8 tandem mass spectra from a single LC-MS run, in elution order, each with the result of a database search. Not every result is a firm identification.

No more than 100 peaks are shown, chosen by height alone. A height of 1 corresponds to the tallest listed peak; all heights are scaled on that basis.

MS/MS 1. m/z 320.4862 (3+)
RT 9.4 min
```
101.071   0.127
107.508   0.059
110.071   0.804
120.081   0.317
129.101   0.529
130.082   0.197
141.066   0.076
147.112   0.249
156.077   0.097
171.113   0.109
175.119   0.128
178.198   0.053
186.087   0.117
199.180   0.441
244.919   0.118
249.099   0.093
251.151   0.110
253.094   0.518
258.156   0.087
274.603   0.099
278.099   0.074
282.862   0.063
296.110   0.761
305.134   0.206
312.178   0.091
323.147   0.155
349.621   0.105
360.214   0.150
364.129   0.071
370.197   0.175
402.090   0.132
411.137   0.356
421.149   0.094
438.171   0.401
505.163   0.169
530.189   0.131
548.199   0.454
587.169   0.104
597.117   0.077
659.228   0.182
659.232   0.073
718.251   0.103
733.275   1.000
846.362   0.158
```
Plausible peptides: {"IIGQHN[Deamidated]C[Methylthio]K": "99%"}
Stretches of unproven order: G3-Q4
Peak labels:
mz,ion
101.071,Imm-Q
110.071,Imm-H
129.101,y1-H2O
147.112,y1
171.113,IG internal
186.087,GQ internal
199.180,a2
253.094,HN[Deamidated] internal
274.603,y4 2+
278.099,y2-H2O
296.110,y2
323.147,GQH internal
402.090,HN[Deamidated]C[Methylthio] internal
411.137,y3
438.171,GQHN[Deamidated] internal
530.189,y4-H2O
548.199,y4
659.228,y5-NH3
733.275,y6
846.362,y7

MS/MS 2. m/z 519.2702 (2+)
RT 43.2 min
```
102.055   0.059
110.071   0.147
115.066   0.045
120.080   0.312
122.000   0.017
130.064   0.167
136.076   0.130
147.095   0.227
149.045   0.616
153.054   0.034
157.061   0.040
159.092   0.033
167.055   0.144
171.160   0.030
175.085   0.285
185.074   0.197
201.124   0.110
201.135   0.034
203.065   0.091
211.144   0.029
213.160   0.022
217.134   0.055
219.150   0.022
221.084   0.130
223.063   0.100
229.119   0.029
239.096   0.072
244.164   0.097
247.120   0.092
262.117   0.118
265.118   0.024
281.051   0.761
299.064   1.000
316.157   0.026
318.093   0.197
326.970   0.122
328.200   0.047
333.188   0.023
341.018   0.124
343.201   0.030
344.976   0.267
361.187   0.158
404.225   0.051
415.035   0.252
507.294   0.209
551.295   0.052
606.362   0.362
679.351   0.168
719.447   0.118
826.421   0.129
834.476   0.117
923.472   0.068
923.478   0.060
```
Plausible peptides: {"DSDIVFNVK as its M+1 isotope": "98%"}
Stretches of unproven order: D1-S2, F6-K9
Peak labels:
mz,ion
120.080,Imm-F
203.065,b2
318.093,b3
343.201,y3-NH3
507.294,y4
606.362,y5
719.447,y6
834.476,y7

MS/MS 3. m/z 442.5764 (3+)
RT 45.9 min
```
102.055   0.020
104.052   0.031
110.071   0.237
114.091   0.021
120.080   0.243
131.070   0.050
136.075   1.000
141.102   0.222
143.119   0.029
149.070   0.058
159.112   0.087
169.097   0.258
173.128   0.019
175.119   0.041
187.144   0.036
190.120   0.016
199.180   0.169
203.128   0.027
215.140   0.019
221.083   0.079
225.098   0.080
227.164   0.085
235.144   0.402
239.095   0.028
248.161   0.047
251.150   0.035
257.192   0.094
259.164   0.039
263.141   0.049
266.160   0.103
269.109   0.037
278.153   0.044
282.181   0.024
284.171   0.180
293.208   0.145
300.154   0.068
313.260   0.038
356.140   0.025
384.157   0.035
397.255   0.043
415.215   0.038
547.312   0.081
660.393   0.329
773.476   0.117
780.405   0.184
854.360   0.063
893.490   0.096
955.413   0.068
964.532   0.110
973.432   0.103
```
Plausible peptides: {"YVPAIGYYIHK as its M+2 isotope": "99%"}
Stretches of unproven order: Y1-V2, G6-Y8, H10-K11
Peak labels:
mz,ion
110.071,Imm-H
136.075,Imm-Y
141.102,PA-CO internal
169.097,PA internal
235.144,a2
251.150,IH internal
263.141,b2
266.160,y2-H2O
282.181,PAI internal
284.171,y2
384.157,GYY internal
397.255,y3
780.405,y6
893.490,y7
964.532,y8

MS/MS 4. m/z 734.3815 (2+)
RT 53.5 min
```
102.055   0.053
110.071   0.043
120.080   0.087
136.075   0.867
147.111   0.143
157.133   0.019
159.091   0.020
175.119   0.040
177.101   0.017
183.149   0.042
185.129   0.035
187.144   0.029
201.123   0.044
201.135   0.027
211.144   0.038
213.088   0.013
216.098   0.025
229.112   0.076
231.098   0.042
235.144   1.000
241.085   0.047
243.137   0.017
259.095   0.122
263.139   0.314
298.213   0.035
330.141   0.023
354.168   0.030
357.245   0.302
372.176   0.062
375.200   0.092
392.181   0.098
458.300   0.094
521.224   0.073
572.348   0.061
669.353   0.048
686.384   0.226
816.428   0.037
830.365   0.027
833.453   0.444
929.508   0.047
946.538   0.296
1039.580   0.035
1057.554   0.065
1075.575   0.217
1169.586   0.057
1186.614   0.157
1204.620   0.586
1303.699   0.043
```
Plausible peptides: {"YVEELFNNTPIK as its M+1 isotope": "99%"}
Stretches of unproven order: P10-I11
Peak labels:
mz,ion
102.055,Imm-E
120.080,Imm-F
136.075,Imm-Y
147.111,y1
183.149,PI-CO internal
211.144,PI internal
216.098,NT internal
235.144,a2
263.139,b2
330.141,NNT internal
354.168,EEL-H2O internal
357.245,y3
372.176,EEL internal
375.200,LFN internal
392.181,b3
458.300,y4
521.224,b4
572.348,y5
669.353,y6-NH3
686.384,y6
816.428,y7-NH3
833.453,y7
929.508,y8-NH3
946.538,y8
1057.554,y9-H2O
1075.575,y9
1186.614,y10-H2O
1204.620,y10
1303.699,y11

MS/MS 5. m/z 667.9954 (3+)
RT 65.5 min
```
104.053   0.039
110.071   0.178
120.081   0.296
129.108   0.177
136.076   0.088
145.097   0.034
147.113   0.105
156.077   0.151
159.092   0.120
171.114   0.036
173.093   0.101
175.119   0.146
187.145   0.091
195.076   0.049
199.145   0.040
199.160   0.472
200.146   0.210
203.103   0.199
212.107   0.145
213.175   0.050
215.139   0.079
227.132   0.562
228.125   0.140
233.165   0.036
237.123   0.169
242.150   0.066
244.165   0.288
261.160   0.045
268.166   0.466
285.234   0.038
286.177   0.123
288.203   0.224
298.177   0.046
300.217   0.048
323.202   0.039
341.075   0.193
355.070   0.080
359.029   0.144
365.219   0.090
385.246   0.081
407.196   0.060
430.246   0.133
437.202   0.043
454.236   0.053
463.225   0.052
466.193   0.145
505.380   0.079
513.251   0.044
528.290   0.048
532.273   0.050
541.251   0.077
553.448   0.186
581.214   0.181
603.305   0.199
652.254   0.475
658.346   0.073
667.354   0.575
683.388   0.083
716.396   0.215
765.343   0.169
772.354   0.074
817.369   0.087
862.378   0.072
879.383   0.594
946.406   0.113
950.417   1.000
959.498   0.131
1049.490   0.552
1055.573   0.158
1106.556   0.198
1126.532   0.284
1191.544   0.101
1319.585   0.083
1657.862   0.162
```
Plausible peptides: {"GGHFAAFEEPELLAEDIR as its M+1 isotope": "90%"}
Stretches of unproven order: G1-A6, F7-E8, P10-L12, E15-D16
Peak labels:
mz,ion
110.071,Imm-H
120.081,Imm-F
175.119,y1
288.203,y2
528.290,y9 2+
532.273,y4
541.251,b6
603.305,y5
716.396,y6
817.369,b8
946.406,b9
1055.573,y9

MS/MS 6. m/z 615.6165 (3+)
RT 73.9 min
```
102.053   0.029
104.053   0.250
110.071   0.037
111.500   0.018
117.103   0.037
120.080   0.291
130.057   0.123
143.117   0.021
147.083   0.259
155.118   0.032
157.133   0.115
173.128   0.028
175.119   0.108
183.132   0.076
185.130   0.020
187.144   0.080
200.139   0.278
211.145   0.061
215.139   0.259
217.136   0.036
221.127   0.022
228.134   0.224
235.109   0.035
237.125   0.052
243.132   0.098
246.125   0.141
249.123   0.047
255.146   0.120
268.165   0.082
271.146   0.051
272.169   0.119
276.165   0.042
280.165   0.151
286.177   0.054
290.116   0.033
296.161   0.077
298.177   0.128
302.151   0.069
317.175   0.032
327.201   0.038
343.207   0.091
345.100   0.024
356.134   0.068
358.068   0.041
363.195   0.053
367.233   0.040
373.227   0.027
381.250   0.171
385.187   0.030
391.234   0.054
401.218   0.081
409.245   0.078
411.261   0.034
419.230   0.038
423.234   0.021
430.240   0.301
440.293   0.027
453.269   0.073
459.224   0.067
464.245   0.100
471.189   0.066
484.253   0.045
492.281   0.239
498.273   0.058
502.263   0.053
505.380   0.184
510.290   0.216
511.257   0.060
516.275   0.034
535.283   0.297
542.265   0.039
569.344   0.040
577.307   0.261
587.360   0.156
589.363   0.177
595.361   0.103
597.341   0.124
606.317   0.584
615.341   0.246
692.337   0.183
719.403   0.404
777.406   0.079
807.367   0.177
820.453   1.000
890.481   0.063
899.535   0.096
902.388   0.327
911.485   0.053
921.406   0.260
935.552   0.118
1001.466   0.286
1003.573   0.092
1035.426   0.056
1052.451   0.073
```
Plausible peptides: {"LEFTMGIMNDDFSAPR as its M+1 isotope": "99%"}
Stretches of unproven order: L1-E2, F3-I7
Peak labels:
mz,ion
102.053,Imm-E
104.053,Imm-M
120.080,Imm-F
175.119,y1
215.139,a2
243.132,b2
255.146,y2-NH3
272.169,y2
290.116,TMG internal
302.151,MGI internal
343.207,y3
430.240,y4
577.307,y5
692.337,y6
807.367,y7
921.406,y8
1035.426,y9-NH3
1052.451,y9

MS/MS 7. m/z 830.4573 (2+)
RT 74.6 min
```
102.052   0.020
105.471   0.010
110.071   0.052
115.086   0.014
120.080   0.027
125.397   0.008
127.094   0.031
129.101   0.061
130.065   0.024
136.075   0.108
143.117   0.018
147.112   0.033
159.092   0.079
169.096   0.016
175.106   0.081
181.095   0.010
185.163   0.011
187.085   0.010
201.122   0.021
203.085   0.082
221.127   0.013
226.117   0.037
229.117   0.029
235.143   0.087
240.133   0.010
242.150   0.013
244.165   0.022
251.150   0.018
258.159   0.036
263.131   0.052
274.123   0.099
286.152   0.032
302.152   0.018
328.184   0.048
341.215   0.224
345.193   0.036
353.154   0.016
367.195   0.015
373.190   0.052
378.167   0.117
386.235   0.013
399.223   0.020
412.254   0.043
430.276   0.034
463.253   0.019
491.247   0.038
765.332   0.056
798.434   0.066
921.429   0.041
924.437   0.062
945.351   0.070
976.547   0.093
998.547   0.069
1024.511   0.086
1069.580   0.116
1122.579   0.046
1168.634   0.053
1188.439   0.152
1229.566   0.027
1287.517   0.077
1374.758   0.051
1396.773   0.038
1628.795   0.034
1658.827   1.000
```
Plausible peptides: {"YVDLVASLVSAEAPPK as its M+1 isotope": "99%"}
Stretches of unproven order: Y1-V2, S7-L8, V9-E12
Peak labels:
mz,ion
129.101,y1-H2O
136.075,Imm-Y
147.112,y1
235.143,a2
244.165,y2
328.184,VDL internal
341.215,y3
378.167,b3
399.223,DLVA internal
412.254,y4
463.253,a4
491.247,b4
798.434,y8
998.547,y10
1069.580,y11
1168.634,y12
1396.773,y14

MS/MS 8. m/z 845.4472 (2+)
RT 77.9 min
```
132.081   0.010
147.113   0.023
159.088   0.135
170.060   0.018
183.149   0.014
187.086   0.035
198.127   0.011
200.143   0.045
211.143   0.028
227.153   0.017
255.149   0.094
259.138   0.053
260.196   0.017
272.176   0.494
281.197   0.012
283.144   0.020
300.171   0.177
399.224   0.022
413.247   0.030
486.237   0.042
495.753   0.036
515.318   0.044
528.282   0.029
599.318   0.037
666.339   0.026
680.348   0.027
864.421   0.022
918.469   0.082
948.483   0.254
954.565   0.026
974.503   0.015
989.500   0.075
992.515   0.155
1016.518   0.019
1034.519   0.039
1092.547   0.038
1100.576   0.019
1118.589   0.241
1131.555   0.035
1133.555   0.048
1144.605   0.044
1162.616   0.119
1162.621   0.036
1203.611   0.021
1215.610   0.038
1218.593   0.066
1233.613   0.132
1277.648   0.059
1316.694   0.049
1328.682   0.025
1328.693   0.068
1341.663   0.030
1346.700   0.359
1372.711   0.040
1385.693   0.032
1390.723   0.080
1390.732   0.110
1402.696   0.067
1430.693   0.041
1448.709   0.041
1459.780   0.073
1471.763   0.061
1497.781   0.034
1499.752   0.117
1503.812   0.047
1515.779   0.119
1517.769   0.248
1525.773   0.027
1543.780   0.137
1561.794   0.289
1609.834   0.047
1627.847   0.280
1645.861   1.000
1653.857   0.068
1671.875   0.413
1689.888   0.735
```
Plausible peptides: no confident match

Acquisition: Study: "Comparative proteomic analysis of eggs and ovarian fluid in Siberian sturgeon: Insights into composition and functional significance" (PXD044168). The sample analysed here came from Acipenser baerii. Comparative proteomic study of eggs and ovarian fluid collected from the same five hormonally stimulated Siberian sturgeon females in the spawning season. The aim was to characterise the protein composition of both materials and identify differentially abundant proteins and their functions. Digestion protease: trypsin. Run on Orbitrap Exploris 480.